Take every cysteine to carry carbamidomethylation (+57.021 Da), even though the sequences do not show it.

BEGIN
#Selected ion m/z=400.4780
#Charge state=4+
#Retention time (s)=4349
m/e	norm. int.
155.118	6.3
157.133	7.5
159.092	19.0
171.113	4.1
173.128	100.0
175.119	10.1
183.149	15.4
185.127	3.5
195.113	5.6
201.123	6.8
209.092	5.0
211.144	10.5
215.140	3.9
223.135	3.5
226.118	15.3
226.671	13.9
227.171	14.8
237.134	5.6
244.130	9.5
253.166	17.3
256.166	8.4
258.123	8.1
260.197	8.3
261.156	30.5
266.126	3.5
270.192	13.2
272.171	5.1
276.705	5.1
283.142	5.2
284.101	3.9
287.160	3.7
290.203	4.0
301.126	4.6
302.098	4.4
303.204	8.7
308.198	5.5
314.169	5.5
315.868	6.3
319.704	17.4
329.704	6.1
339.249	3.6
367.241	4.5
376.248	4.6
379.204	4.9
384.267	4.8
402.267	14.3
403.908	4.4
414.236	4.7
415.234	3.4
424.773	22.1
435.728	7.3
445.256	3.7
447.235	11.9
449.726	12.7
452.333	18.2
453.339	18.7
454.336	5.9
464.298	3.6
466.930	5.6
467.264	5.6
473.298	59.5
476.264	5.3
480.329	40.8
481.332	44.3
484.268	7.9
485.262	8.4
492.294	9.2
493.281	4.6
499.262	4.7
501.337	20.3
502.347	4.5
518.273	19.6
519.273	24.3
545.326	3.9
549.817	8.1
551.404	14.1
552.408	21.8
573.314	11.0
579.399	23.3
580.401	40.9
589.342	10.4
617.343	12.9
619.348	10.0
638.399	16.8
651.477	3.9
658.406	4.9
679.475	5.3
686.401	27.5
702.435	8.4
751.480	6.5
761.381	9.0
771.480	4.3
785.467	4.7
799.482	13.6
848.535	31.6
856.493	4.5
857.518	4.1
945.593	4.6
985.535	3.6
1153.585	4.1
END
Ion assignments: 303.204 y3; 402.267 y4; 501.337 y5; 638.399 y6; 319.704 y6++; 785.467 y7; 856.493 y8; 985.535 y9; 493.281 y9++; 549.817 y10++; 466.930 y13+++; 201.123 b2; 484.268 y9-H2O++; 173.128 a2; 467.264 y13+++ M+1
Sequence: TVGDKLEAFHVVGVK
Estimated confidence: high, 98%
Close rivals: none close
Chemical formula: C73H119N19O21
Precursor mass error: +0.1 ppm
Matched intensity: 20%
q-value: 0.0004
Species: Cupriavidus metallidurans

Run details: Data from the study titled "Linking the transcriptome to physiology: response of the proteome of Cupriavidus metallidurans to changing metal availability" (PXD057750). Origin (species): Cupriavidus metallidurans CH34. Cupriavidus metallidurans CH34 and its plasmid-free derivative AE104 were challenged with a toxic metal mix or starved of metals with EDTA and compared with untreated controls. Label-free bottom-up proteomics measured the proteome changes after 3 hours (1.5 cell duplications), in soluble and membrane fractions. Sample conditions: medium: Tris-buffered mineral salt medium with sodium gluconate. Enzyme used for proteolysis: trypsin. The instrument in this experiment was Orbitrap Exploris 480; ions were fragmented by HCD.